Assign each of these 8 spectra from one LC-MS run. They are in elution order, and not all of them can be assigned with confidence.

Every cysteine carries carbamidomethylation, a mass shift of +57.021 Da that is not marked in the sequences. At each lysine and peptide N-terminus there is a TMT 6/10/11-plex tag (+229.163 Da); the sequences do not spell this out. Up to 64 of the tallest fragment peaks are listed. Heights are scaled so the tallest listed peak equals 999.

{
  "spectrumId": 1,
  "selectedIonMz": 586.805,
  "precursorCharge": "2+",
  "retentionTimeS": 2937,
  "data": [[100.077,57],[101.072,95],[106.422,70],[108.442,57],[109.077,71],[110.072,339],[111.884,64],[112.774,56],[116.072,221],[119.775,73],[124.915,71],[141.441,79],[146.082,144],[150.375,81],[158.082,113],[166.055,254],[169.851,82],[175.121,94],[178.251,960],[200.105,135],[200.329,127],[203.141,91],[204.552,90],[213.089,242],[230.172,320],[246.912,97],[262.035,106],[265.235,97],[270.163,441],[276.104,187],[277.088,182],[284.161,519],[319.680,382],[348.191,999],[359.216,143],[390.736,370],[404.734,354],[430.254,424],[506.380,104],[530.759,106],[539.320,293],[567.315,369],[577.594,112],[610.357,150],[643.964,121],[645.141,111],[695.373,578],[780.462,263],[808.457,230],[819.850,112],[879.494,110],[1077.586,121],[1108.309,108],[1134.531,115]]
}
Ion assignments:
ion	m/z
b5++	348.19
b5	695.37
b2	430.25
b4++	319.68
b3	567.32
b6++	404.73
Imm-H	110.07
intact tag	230.17
a3	539.32
a6	780.46
y1	166.06
b6	808.46
y2-H2O	276.10
y2-NH3	277.09
b1	359.22
AQ internal	200.11
b7	879.49
Imm-Q	101.07
Peptide call: EAHAGLAQM[Oxidation] (almost certain)
Mods: oxidation on M9
Protein match: Transcriptional regulator, MerR family (Dhaf_1083, B8FZR9)

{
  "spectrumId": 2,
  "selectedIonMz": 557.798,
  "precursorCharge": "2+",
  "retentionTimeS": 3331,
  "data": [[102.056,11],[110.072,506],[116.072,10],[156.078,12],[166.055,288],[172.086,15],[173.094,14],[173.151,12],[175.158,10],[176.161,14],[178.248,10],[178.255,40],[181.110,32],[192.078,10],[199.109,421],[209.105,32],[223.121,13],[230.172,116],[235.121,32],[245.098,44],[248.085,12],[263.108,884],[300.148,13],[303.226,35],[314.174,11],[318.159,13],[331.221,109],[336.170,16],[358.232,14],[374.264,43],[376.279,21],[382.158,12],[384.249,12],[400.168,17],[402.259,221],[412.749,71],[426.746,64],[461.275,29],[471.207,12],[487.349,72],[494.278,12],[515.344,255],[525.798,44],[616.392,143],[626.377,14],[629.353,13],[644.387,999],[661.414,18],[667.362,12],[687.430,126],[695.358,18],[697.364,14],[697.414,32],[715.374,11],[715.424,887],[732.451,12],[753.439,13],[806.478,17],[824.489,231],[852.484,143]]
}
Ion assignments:
ion	m/z
b4	644.39
b5	715.42
y2	263.11
Imm-H	110.07
y2-CH4SO	199.11
y1	166.06
b3	515.34
a6	824.49
b2	402.26
b6	852.48
a4	616.39
a5	687.43
intact tag	230.17
b1	331.22
a3	487.35
b6++	426.75
y2-H2O	245.10
p-CH4SO++	525.80
a2	374.26
a1	303.23
AH-CO internal	181.11
HP internal	235.12
b5-H2O	697.41
AH internal	209.11
y3	400.17
y3-CH4SO	336.17
b4-H2O	626.38
y3-H2O	382.16
b2-H2O	384.25
y4	471.21
ALE internal	314.17
Imm-E	102.06
Peptide call: TALEAHPM[Oxidation] (highly likely)
Mods: oxidation on M8
Protein match: Cephalosporin hydroxylase (Dhaf_4184, B8FTV0)

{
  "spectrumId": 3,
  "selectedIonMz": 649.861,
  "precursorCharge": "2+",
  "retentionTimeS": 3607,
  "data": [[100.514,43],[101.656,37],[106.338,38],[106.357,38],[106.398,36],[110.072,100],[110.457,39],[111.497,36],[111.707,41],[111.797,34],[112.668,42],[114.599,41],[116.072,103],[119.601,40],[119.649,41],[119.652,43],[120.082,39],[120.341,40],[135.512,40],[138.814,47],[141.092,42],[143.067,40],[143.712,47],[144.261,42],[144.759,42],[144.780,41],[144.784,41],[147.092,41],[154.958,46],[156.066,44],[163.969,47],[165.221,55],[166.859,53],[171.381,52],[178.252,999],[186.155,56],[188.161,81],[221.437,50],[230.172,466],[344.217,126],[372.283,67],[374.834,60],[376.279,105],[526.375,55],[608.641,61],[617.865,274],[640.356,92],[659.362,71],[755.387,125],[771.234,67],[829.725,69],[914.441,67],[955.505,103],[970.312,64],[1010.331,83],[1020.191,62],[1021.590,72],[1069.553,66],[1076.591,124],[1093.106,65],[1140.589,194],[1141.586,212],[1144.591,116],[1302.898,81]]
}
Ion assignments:
ion	m/z
intact tag	230.17
b1	344.22
y4	755.39
y1	376.28
y6	955.51
y3	640.36
b4	659.36
Peptide call: NSLDM[Dioxidation]TK (about even)

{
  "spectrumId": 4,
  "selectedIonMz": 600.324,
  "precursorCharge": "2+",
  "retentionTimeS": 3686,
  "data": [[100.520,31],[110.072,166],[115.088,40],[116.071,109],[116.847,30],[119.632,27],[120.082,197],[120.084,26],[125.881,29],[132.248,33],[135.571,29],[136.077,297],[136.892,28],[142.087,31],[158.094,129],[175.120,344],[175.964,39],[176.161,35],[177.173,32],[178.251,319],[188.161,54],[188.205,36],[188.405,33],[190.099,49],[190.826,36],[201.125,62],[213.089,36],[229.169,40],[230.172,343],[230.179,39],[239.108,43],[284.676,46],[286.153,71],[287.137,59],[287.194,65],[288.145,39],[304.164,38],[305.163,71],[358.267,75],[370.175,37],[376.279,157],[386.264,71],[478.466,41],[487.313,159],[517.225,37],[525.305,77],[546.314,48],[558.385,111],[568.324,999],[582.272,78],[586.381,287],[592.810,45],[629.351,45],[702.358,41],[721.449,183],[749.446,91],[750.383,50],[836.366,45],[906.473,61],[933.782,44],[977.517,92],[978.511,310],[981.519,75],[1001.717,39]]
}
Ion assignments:
ion	m/z
p-CH4SO++	568.32
y1	175.12
intact tag	230.17
Imm-Y	136.08
b4	586.38
a5	721.45
b3	487.31
y1-NH3	158.09
a4	558.39
b5	749.45
a2	358.27
y2-H2O	286.15
b2	386.26
b1	287.19
y2-NH3	287.14
y6-CH4SO	750.38
y2	304.16
Peptide call: GVTVYM[Oxidation]ER (almost certain)
Mods: oxidation on M6
Protein match: LUD domain-containing protein (Dhaf_3084, B8G046)

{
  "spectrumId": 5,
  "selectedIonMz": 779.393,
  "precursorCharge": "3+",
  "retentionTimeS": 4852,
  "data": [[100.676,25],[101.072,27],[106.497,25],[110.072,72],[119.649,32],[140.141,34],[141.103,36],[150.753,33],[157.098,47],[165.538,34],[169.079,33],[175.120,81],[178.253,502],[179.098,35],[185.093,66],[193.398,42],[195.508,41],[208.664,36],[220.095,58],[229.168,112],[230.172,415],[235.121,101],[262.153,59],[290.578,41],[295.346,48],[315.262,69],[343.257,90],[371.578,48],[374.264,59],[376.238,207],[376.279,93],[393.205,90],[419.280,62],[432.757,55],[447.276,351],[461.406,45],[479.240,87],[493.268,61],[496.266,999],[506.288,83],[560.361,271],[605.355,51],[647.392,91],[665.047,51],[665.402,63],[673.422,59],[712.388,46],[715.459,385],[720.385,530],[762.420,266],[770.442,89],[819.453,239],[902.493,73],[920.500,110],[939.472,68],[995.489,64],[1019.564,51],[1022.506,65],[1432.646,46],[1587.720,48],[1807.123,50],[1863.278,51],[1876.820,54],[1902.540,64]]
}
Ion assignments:
ion	m/z
y4	496.27
b4	720.39
intact tag	230.17
b5	819.45
b6	920.50
b1	393.21
y4-NH3	479.24
b2	506.29
y1	175.12
b6-H2O	902.49
Imm-H	110.07
y8	939.47
y9-CH4SO	1022.51
y2	262.15
b3	605.36
Imm-Q	101.07
Peptide call: M[Dioxidation]LVDVTTGATM[Oxidation]SLQDPHSR (highly likely)
Mods: dioxidation on M1 and oxidation on M11
Protein match: Peptidoglycan-binding LysM (Dhaf_2242, B8FSR2)

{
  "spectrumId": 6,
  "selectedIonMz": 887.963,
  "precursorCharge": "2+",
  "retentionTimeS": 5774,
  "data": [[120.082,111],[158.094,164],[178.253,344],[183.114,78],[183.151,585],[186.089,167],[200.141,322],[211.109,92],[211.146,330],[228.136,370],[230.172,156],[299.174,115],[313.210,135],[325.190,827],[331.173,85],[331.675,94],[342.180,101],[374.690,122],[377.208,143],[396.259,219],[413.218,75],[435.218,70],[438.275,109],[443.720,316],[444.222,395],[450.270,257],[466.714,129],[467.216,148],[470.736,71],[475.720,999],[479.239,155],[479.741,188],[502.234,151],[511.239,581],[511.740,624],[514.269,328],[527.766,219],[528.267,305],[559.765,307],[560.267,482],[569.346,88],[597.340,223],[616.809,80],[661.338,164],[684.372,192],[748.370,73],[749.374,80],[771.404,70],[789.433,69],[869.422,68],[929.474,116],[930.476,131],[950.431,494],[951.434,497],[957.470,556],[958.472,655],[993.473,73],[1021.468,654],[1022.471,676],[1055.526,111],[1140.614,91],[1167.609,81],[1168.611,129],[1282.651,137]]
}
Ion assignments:
ion	m/z
b7 isotope	1022.47
b7-CH4SO isotope	958.47
b7	1021.47
b7++ isotope	511.74
b7++	511.24
b7-CH4SO	957.47
b6 isotope	951.43
b6	950.43
b2	514.27
b8++	559.77
b2-CH4SO	450.27
b3-CH4SO	597.34
b4-CH4SO	684.37
b3	661.34
intact tag	230.17
b7-H2O++	502.23
b1	377.21
y3-H2O	299.17
Imm-F	120.08
b9-CH4SO	1167.61
a7	993.47
b4	748.37
b5-CH4SO	771.40
Peptide call: M[Oxidation]HFSSDAPINLNAL (almost certain)
Mods: oxidation on M1
Protein match: Chaperone protein HtpG (htpG, Q24VT7)

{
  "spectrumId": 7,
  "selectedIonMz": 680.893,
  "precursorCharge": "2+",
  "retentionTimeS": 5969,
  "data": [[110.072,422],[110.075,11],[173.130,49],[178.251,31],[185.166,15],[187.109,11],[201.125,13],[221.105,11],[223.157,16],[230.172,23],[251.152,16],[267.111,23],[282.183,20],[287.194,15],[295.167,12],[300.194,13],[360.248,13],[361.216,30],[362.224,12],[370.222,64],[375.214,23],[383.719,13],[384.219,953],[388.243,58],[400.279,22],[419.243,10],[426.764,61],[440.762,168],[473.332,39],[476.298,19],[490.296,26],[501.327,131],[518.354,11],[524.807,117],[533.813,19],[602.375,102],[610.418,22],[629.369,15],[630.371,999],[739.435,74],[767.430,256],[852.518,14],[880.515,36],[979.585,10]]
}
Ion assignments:
ion	m/z
b4	630.37
b5++	384.22
Imm-H	110.07
b5	767.43
b6++	440.76
b3	501.33
b8-H2O++	524.81
a4	602.38
a5	739.44
b2	388.24
SI-CO internal	173.13
a3	473.33
b6	880.52
b7++	490.30
EH internal	267.11
intact tag	230.17
b5-H2O++	375.21
LVS-H2O internal	282.18
b8++	533.81
HL internal	251.15
HL-CO internal	223.16
b1	287.19
a6	852.52
LVS internal	300.19
a2	360.25
SI internal	201.13
y2	295.17
VS internal	187.11
b7	979.59
Peptide call: GTLEHLVSIY (almost certain)
Mods: only the fixed ones
Protein match: NUDIX hydrolase (Dhaf_3464, B8FQ21)

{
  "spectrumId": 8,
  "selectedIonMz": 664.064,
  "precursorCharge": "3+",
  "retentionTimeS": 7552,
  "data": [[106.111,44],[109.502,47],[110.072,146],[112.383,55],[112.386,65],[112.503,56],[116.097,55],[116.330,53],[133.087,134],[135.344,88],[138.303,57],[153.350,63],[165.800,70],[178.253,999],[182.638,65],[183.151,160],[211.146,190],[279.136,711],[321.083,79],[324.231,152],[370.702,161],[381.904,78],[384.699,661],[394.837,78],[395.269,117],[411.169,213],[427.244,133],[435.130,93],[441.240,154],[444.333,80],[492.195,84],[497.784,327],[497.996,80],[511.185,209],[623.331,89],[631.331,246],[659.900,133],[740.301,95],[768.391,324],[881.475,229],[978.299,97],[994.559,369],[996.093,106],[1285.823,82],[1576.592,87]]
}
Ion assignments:
ion	m/z
y2	279.14
b5++	384.70
b7	994.56
b7++	497.78
b5	768.39
b4	631.33
b6	881.48
IP internal	211.15
IP-CO internal	183.15
b6++	441.24
IIP internal	324.23
Imm-H	110.07
PILA internal	395.27
Peptide call: AESNHIIPILALPLPY (more likely than not)

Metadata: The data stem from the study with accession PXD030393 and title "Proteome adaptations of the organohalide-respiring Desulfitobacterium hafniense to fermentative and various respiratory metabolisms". Species of origin: Desulfitobacterium hafniense DCB-2. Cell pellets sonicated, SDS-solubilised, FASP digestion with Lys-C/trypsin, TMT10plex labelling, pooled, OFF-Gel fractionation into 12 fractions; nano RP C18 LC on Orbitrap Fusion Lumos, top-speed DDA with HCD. The peptides result from digestion with trypsin. The instrument was Orbitrap Fusion Lumos, and the fragmentation method was HCD.